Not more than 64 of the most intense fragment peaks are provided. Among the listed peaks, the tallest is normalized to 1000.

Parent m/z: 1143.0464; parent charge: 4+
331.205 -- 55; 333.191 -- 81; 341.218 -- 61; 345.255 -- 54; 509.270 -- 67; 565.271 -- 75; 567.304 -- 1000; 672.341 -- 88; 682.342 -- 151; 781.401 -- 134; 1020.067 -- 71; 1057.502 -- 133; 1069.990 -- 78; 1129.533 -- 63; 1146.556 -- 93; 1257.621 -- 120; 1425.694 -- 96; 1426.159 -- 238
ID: QLVGQYENQSLQMTVDLENQLIHDSEGNQISFEVDPHWK
Probability: 60%
Peak assignments: [(567.30, "y4"), (682.34, "y5"), (781.40, "y6"), (1057.50, "y8"), (1257.62, "y10"), (1425.69, "y24²⁺"), (672.34, "b6-NH3"), (333.19, "y2"), (509.27, "b5-NH3"), (1129.53, "b10-H2O"), (341.22, "b3")]

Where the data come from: The study covers Escherichia coli and Bacillus subtilis subsp. subtilis 6051-HGW. enzyme=trypsin. Data were collected with HCD fragmentation on Q Exactive Plus.